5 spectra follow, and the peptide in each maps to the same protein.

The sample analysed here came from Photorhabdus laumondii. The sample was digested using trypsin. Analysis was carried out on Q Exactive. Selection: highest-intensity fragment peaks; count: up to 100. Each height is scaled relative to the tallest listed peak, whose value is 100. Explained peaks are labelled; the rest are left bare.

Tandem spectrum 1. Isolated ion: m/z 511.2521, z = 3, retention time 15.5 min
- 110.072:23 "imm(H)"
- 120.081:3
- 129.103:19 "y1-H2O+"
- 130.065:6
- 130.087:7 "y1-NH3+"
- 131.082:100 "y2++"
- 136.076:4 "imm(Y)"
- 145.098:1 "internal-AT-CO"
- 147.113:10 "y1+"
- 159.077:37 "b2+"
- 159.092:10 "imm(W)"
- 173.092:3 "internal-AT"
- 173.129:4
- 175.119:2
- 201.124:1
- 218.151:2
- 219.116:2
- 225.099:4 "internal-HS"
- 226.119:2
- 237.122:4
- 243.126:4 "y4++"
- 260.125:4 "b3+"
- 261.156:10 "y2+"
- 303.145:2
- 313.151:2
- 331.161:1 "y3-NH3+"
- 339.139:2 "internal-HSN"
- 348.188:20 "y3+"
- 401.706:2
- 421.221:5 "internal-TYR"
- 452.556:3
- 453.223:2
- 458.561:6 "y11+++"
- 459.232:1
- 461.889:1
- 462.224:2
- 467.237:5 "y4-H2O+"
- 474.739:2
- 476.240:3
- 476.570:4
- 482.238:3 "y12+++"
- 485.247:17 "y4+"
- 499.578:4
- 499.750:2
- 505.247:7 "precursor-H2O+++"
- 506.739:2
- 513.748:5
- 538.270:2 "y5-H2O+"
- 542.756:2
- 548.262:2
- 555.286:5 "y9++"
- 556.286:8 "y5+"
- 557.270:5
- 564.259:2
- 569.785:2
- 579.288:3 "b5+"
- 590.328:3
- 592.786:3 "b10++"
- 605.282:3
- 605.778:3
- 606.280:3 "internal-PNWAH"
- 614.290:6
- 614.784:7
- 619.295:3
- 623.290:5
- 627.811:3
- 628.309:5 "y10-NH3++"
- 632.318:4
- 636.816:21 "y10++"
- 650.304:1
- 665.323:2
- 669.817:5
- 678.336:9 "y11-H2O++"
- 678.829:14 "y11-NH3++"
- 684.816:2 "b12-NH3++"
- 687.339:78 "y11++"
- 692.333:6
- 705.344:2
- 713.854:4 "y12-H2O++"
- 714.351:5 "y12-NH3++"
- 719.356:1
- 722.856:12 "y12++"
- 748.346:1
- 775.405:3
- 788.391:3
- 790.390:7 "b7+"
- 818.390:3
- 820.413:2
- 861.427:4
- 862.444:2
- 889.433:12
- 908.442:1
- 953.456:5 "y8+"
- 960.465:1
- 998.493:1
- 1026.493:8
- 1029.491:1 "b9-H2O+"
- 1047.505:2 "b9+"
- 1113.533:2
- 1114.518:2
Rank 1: SATYRPNWAHSNK (firm, 99%)

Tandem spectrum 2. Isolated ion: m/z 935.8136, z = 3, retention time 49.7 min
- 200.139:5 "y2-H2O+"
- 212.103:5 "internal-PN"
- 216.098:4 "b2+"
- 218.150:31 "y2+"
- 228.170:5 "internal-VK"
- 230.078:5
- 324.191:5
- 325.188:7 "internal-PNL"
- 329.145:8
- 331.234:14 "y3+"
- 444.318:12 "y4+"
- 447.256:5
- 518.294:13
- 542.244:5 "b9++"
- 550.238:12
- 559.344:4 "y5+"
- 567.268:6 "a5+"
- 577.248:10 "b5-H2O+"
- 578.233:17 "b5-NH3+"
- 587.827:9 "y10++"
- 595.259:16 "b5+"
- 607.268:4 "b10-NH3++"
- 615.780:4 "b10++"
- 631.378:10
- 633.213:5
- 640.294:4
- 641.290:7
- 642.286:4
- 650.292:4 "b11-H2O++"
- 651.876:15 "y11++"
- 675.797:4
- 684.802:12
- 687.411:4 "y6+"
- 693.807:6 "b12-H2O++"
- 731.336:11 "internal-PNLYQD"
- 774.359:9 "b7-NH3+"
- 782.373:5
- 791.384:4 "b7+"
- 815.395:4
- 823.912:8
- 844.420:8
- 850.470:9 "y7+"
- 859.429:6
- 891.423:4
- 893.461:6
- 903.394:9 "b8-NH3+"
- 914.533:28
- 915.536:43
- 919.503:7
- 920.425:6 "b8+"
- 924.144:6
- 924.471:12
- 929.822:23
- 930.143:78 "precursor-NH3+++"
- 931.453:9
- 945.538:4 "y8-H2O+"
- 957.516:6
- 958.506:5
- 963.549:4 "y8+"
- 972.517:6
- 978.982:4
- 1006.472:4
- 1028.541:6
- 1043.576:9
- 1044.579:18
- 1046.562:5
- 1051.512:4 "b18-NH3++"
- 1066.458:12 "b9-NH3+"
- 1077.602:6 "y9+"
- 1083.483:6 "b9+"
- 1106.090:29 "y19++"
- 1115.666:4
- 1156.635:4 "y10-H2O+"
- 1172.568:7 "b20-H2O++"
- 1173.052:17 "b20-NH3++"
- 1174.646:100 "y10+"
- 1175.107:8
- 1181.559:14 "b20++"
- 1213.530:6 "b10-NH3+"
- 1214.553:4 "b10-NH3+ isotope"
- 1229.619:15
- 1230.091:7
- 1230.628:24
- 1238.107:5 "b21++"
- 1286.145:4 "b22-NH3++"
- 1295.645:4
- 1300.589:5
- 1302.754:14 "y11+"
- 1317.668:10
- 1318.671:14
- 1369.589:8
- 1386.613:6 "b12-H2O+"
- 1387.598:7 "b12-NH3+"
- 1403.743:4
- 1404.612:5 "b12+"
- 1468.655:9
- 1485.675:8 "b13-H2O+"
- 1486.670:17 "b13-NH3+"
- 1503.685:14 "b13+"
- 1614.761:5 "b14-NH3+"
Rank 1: QSQNHPVEYFSSVKPNLYQDIIAK (firm, 99%)

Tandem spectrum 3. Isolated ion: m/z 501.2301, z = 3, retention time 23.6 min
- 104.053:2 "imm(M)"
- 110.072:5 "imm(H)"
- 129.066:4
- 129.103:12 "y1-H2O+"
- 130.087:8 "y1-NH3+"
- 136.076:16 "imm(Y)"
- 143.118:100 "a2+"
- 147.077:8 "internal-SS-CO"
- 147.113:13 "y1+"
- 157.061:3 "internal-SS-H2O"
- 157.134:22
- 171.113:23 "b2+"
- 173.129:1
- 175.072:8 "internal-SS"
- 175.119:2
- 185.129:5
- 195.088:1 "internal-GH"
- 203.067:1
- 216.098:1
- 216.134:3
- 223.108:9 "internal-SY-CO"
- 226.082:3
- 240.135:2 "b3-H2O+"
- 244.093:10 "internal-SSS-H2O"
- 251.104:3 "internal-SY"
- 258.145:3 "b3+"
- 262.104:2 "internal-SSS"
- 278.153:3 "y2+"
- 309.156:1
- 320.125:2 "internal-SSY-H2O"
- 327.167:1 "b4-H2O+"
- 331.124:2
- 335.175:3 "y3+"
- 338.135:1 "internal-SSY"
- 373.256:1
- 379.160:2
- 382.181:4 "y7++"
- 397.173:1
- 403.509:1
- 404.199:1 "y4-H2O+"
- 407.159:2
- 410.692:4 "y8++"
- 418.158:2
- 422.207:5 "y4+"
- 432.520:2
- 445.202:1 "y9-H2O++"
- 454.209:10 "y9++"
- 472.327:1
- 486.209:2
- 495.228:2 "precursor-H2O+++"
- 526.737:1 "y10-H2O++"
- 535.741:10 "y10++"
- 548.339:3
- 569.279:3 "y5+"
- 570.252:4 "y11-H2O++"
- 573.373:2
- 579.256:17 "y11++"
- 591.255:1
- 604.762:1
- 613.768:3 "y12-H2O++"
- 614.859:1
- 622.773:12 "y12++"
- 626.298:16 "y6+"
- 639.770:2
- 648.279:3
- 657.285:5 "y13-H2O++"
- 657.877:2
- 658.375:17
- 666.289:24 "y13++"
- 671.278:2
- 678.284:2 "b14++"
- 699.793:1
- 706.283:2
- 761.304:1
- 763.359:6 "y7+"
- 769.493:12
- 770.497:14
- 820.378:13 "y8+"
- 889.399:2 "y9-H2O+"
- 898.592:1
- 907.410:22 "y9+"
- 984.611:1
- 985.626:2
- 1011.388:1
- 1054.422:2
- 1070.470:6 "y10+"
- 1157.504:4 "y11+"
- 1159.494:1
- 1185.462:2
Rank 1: GLSSSYSGHGFSGMK (firm, 99%)
Likely also present: AISDQSKPVTVVVR, 3+, precursor 500.29. Ions: y1+ 175.12, b2+ 185.13, y3+ 373.26, y4+ 472.33, y5+ 573.37, y7+ 769.49, y9+ 984.61

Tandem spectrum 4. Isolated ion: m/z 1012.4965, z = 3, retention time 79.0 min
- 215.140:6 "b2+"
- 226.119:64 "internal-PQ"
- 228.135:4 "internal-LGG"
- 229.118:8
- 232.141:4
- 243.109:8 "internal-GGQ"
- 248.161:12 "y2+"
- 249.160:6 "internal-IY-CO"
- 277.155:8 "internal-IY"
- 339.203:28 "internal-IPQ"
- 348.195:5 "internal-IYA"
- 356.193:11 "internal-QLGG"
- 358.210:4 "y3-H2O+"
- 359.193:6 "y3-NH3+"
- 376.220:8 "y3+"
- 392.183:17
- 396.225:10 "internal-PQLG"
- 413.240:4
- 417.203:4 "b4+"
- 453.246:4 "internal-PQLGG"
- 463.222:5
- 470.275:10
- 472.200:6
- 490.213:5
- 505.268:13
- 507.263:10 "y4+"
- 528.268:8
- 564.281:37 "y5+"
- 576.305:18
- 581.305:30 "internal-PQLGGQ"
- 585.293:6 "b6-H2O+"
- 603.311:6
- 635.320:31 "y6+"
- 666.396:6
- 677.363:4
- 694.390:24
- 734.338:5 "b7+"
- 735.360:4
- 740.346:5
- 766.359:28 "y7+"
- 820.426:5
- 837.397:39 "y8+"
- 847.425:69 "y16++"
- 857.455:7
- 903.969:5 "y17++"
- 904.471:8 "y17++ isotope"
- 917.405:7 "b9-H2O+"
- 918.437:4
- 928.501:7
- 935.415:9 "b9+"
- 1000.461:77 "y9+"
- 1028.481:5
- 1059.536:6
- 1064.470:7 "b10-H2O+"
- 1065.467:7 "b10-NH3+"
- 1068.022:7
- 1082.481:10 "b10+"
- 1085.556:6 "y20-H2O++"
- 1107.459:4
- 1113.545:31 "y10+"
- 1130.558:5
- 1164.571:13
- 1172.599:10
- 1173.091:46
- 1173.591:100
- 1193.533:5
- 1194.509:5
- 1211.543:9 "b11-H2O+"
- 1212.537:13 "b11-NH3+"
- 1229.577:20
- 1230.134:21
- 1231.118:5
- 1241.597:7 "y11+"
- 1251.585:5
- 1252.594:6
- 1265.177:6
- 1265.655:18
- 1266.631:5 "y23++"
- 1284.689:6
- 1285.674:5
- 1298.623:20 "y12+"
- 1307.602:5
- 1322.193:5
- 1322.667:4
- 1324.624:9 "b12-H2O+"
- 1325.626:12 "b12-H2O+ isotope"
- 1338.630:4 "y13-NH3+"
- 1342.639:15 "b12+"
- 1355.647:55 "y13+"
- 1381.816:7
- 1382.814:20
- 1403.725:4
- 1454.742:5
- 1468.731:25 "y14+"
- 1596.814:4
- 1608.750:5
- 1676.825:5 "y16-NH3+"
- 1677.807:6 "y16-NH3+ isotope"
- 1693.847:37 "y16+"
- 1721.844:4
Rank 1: ITSDSVMNSFFIPQLGGQIYAMAGMQTK (firm, 99%)

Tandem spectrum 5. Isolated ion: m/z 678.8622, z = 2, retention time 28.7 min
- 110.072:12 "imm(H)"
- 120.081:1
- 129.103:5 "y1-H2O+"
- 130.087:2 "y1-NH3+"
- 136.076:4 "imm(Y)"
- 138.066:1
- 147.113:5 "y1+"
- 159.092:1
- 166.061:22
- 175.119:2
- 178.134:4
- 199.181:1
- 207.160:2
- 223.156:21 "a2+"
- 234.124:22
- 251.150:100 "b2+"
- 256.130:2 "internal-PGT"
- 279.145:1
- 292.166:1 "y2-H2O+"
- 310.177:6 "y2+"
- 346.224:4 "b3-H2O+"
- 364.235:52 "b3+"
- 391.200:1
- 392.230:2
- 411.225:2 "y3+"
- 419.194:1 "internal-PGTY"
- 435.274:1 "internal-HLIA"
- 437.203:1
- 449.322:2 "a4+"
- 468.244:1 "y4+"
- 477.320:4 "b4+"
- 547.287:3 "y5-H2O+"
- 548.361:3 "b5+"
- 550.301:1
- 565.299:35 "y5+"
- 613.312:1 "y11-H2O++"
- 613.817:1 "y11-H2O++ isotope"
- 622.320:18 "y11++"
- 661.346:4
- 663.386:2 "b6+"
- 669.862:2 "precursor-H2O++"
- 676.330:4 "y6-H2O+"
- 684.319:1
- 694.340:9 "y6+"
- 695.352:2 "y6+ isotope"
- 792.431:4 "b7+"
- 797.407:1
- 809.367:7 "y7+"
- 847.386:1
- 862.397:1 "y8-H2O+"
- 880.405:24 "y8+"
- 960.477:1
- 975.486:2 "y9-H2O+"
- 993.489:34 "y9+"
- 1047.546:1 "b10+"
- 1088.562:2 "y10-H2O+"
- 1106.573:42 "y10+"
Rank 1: LHLIADEPGTYK (firm, 99%)

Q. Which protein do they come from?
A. Ubiquinol oxidase subunit 2 (GPY51_11040, A0A6L9JNS8).

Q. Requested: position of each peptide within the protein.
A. SATYRPNWAHSNK (75-87), ITSDSVMNSFFIPQLGGQIYAMAGMQTK (165-192), LHLIADEPGTYK (193-204), GLSSSYSGHGFSGMK (205-219), QSQNHPVEYFSSVKPNLYQDIIAK (257-280).

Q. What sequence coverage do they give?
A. 92 of 311 residues (30%).